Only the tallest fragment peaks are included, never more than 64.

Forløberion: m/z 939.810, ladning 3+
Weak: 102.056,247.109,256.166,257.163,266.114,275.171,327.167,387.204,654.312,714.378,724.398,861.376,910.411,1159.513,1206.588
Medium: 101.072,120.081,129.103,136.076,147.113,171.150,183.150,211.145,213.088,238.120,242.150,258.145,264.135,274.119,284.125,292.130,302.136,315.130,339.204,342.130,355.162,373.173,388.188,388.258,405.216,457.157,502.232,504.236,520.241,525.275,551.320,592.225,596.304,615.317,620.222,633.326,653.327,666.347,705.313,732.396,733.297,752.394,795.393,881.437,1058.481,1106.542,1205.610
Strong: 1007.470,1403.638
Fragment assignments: y1 (147.113), y2 (275.171), y3 (388.258), y4 (551.320), y5 (666.347), y6 (795.393), y7 (910.411), y8 (1007.470), y8++ (504.236), y9 (1106.542), y10 (1205.610), b3 (302.136), b4 (373.173), b5 (520.241), b6 (633.326), b7 (732.396), y1-H2O (129.103), y2-H2O (257.163), y2-NH3 (258.145), b2-H2O (213.088), b3-H2O (284.125), b4-H2O (355.162), b5-H2O (502.232), b6-H2O (615.317), b7-H2O (714.378), a1 (102.056), internal-PI-CO (183.150), internal-PI (211.145), internal-IQ (242.150), internal-GVV (256.166), internal-QGE (315.130), internal-PIQ (339.204), internal-PDE (342.130), internal-YLQ (405.216), internal-PDED (457.157), internal-PIQGEA (596.304), internal-PDEDY (620.222), immonium Q (101.072), immonium F (120.081), immonium Y (136.076)
Best candidate: ETAAFIVEPIQGEAGVVVPDEDYLQK, firm
Modifications: none; Bonds covered: 15 of 25; Protein match: Ornithine aminotransferase (ota, U9W8E1); Residues: 225-250; Species: Neurospora crassa; Neutral mass: 2816.408 Da

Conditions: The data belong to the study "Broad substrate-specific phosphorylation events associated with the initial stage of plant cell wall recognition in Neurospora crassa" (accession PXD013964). organism=Neurospora crassa. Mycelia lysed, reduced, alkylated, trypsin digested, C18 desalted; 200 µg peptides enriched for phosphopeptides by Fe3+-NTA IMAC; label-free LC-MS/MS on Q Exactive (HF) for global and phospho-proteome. Conditions of this sample: strain: FGSC 2489; genotype: wild type; medium: Vogel's salts, pre-grown on 2% sucrose; treatment: D-xylose; dose: 2 mM; time: 2 minute. Enzymatic digestion was performed using trypsin.